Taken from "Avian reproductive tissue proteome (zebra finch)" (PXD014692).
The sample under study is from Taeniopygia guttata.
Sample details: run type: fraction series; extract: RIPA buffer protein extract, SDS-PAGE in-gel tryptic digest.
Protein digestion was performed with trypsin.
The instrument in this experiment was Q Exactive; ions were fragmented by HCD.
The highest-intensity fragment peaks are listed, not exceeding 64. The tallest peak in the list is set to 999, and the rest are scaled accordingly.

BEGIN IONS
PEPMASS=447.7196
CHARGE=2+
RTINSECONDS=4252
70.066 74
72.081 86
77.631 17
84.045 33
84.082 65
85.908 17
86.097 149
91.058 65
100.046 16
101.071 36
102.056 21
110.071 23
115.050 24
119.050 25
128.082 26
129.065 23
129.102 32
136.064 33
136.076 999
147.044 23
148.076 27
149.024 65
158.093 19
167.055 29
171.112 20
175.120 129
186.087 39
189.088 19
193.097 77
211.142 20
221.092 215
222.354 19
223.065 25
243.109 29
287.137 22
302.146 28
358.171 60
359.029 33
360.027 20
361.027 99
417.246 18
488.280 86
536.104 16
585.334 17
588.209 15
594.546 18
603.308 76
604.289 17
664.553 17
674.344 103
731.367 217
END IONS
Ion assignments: 175.12 y1 +R, 417.25 y3 +LE, 488.28 y4 +A, 603.31 y5 +D, 674.34 y6 +A, 731.37 y7 +G, 221.09 b2 +YG, 158.09 y1-NH3, 287.14 y2-NH3, 193.10 a2, 101.07 int(GA-CO), 129.07 int(GA), 84.05 Imm-E-H2O, 86.10 Imm-L/I, 102.06 Imm-E, 136.08 Imm-Y
Plausible peptides:
1) YGADALER (prob. 0.99)
Theoretical neutral mass: 893.4243 Da; Precursor error: +0.4 ppm; Matched intensity: 66%; Measured neutral mass: 893.425 Da; Peptide ends: one end was not made by the enzyme; Stretches of unproven order: L6-E7